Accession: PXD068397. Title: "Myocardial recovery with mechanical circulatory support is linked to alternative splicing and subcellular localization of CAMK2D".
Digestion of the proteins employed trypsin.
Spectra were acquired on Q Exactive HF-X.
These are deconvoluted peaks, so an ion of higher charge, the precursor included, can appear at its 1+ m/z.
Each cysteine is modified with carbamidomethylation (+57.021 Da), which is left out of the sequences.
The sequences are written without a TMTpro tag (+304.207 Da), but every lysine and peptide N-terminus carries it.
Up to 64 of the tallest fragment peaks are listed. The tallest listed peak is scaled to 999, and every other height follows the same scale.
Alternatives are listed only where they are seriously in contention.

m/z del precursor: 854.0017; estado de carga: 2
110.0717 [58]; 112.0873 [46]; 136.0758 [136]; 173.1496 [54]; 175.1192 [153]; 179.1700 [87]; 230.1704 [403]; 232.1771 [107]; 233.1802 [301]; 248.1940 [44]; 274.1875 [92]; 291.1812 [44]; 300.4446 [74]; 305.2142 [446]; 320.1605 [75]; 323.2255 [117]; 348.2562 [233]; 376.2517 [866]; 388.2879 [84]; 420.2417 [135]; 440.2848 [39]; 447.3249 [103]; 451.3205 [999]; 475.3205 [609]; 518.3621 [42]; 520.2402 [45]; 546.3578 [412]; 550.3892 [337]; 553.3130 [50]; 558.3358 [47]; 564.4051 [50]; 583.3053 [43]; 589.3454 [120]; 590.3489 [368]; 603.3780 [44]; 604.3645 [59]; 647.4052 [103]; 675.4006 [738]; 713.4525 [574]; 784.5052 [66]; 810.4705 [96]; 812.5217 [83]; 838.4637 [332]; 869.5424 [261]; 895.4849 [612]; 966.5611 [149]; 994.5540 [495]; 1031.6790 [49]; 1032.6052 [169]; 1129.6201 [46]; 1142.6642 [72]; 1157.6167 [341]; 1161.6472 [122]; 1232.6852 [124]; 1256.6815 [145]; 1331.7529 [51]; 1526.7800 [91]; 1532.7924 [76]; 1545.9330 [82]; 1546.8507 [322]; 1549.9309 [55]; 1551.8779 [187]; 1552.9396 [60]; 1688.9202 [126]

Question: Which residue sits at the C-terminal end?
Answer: Lysine (K)

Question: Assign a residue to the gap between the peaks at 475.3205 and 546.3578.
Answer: Peak-to-peak difference 71.0373; matches alanine (A), residue mass 71.0371.

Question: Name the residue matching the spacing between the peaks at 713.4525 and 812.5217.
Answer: The match is valine (V): gap 99.0692, residue mass 99.0684.

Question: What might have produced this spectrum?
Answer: AVAEYGVYVK [very strong, 99%]

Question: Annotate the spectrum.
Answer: Y immonium = 136.0758, cleaved tag = 305.2142, YGV internal = 320.1605, a(1) = 348.2562, b(1) = 376.2517, a(2) = 447.3249, y(1) = 451.3205, b(2) = 475.3205, a(3) = 518.3621, b(3) = 546.3578, y(2) = 550.3892, a(4) = 647.4052, b(4) = 675.4006, y(3) = 713.4525, a(5) = 810.4705, y(4) = 812.5217, b(5) = 838.4637, y(5) = 869.5424, b(6) = 895.4849, a(7) = 966.5611, b(7) = 994.5540, y(6) = 1032.6052, a(8) = 1129.6201, b(8) = 1157.6167, y(7) = 1161.6472, y(8) = 1232.6852, b(9) = 1256.6815, y(9) = 1331.7529

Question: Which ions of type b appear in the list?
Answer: b1, b2, b3, b4, b5, b6, b7, b8 and b9.

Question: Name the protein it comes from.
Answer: Haptoglobin (HP, P00738), residues 382 to 391 (not unique: other genes encoding it, 1).

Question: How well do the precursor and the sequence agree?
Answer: Compared with the calculated m/z (854.0023), the error amounts to -0.7 ppm.

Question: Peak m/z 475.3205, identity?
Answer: At m/z 475.3205 the ion is b(2), which denotes the first 2 residues (AV), charge 1+.